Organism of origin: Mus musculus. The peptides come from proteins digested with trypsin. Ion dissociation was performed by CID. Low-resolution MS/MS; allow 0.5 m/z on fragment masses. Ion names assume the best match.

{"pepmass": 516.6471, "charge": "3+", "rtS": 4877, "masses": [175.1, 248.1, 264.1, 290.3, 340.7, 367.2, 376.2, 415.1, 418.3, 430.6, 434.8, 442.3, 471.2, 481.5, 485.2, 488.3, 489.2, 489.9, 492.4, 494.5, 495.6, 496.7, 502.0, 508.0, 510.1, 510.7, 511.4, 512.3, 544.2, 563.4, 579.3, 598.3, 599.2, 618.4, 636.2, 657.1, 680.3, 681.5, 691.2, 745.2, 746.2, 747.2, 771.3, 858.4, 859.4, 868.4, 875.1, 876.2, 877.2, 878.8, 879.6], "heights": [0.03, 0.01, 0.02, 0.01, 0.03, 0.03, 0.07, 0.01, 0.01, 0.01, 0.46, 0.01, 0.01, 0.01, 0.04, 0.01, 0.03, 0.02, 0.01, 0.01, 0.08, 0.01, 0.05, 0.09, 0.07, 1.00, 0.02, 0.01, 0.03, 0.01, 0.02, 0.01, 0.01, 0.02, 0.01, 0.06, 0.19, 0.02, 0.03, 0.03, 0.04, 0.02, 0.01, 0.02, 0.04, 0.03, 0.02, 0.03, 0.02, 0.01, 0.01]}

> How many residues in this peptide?
Residue count: 12.

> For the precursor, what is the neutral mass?
Evaluating 3 × (m/z − 1.00728) gives 1546.919 Da.

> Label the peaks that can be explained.
175.1  y1 +R
868.4  y8
434.8  y8++
485.2  y9++ +T
579.3  b3 +[TMT6plex]-VLH
680.3  b4 +T
340.7  b4++
511.4  b7++ +PPF
510.7  precursor-H2O+++
681.5  b4 isotope

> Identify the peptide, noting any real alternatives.
[TMT6plex]-VLHTPPFGVVPR (0.90)

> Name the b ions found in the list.
b3, b4 and b7.

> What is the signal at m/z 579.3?
You are looking at b3 at m/z 579.3, which corresponds to the first 3 residues (VLH), charge 1+.

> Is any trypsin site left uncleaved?
No, none.

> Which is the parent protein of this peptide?
Isoform 5 of BCL11 transcription factor A (Bcl11a, Q9QYE3-13), residues 211 to 222 (other genes whose proteins hold it: 1).